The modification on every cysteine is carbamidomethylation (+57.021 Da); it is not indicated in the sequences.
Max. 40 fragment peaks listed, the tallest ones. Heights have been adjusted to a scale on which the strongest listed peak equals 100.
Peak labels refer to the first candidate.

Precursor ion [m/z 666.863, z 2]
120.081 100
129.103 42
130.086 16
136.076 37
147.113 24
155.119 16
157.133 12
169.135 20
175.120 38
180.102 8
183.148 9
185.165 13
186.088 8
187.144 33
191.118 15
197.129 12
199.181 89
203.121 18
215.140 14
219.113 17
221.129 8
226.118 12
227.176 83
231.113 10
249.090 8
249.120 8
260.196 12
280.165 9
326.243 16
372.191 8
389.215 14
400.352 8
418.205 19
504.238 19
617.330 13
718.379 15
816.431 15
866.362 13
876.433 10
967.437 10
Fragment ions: 147.11 y1 | 389.22 y3 | 504.24 y4 | 617.33 y5 | 718.38 y6 | 876.43 y8 | 227.18 b2 | 326.24 b3 | 129.10 y1-H2O | 130.09 y1-NH3 | 372.19 y3-NH3 | 199.18 a2
Best match: LLVMSATLDNQK
Probability correct: 99%
Elemental formula: C57H101N15O19S
Share of listed intensity explained: 41%
Organism: Proteus mirabilis
Measured neutral mass: 1331.711 Da

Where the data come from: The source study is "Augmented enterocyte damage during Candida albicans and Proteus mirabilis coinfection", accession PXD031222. The study's record names Candida albicans and Proteus mirabilis HI4320. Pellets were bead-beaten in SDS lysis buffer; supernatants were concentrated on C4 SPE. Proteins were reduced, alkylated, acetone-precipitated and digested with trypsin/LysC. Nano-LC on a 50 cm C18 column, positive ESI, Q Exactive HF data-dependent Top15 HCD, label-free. Sample conditions: strain: HI4320; medium: KBM cell culture medium; treatment: none (unconditioned medium); time: 5 h. The digesting enzyme was trypsin. Data were collected on Q Exactive HF.